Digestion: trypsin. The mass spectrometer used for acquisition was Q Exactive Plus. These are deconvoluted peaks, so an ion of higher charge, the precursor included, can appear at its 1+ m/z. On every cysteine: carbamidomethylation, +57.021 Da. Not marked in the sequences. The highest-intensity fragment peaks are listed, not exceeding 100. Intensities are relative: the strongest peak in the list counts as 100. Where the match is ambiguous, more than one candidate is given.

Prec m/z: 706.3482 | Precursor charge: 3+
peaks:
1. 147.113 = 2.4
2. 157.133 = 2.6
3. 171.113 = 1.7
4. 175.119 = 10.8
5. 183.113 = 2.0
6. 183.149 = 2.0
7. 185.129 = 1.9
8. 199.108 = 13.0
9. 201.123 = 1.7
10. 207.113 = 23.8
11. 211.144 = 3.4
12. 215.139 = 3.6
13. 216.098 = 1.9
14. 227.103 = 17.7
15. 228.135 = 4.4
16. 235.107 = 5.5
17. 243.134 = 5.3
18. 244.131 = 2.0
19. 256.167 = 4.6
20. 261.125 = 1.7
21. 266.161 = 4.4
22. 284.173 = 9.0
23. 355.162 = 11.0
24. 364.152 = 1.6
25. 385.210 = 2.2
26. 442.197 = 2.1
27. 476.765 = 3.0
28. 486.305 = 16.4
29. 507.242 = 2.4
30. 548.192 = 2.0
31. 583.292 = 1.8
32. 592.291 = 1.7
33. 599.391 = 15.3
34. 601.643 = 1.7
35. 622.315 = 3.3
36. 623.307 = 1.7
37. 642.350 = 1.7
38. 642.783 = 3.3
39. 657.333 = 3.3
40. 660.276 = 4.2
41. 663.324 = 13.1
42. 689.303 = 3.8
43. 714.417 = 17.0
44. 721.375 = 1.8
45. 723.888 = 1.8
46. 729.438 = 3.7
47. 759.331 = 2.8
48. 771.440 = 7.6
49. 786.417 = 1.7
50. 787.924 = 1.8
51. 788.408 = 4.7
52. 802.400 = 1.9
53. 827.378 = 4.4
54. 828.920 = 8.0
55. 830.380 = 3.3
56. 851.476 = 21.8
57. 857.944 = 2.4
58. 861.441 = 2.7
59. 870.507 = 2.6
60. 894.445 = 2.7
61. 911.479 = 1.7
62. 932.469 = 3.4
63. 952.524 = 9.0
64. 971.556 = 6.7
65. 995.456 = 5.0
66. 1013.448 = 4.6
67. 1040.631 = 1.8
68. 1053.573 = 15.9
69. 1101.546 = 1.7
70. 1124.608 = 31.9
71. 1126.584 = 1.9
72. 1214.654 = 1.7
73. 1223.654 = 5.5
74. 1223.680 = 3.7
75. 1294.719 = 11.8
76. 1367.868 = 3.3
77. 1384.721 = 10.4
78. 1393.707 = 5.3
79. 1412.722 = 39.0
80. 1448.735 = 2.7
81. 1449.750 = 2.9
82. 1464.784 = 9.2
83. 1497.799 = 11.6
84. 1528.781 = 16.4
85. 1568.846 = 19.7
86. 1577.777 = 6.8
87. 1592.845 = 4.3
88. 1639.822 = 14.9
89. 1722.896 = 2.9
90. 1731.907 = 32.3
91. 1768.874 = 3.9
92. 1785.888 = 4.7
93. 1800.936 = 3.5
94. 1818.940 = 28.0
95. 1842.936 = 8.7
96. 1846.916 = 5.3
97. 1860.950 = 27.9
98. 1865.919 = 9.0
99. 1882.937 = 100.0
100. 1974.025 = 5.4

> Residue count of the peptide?
Residue count: 19.

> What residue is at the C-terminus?
R = arginine.

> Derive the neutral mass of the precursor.
It is 2116.023 Da, since (m/z − 1.00728) × 3 gives that value.

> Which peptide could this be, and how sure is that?
AYPEQSM[+15.9949]AVATTHDLPTLR
ID confidence: 99%

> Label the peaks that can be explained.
{"171.113": "int AV", "175.119": "y1", "183.149": "int LP-CO", "199.108": "int PT", "207.113": "a2", "211.144": "int LP", "215.139": "int TL", "216.098": "int QS", "227.103": "int PE", "235.107": "b2", "261.125": "int YP", "355.162": "int PEQ", "442.197": "int PEQS", "476.765": "y8++", "486.305": "y4", "599.391": "y5", "714.417": "y6", "721.375": "y13++", "759.331": "b7-CH4SO", "828.920": "y15++", "851.476": "y7", "952.524": "y8", "1053.573": "y9", "1124.608": "y10", "1223.680": "y11", "1294.719": "y12", "1464.784": "y14-CH4SO", "1528.781": "y14", "1592.845": "y15-CH4SO", "1639.822": "y15-NH3", "1768.874": "y16-NH3", "1785.888": "y16", "1818.940": "y17-CH4SO", "1865.919": "y17-NH3", "1882.937": "y17"}